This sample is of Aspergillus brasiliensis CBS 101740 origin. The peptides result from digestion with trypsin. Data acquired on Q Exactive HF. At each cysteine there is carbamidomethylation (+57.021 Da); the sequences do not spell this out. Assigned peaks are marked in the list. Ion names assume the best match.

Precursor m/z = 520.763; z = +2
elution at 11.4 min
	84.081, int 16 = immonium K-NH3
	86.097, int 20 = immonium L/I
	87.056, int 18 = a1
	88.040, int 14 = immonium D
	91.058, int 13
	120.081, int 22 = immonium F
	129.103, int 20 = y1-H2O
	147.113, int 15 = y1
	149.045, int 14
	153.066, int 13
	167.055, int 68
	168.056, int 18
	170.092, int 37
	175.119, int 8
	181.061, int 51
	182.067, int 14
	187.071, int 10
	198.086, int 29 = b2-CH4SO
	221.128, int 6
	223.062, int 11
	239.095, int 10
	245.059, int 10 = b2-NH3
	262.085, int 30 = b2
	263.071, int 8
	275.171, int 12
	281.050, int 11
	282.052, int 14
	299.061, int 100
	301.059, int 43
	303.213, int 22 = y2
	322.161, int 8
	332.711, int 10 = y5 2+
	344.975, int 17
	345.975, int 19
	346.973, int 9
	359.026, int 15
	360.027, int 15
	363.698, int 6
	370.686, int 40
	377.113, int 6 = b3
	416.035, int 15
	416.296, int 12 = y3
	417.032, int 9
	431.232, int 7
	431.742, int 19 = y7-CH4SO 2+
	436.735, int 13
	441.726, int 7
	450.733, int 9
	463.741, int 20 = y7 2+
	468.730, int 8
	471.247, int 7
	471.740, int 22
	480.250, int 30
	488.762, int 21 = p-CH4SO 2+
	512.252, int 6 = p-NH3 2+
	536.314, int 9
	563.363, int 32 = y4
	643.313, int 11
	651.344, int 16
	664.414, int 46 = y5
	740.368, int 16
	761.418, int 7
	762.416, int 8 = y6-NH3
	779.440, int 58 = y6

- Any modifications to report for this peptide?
  Yes, the peptide bears oxidation on M2.

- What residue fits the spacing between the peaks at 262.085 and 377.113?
  Taking the difference yields 115.028, in agreement with aspartate (D), residue mass 115.027.

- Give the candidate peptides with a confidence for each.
  NM(ox)DTFIRK, probability 99%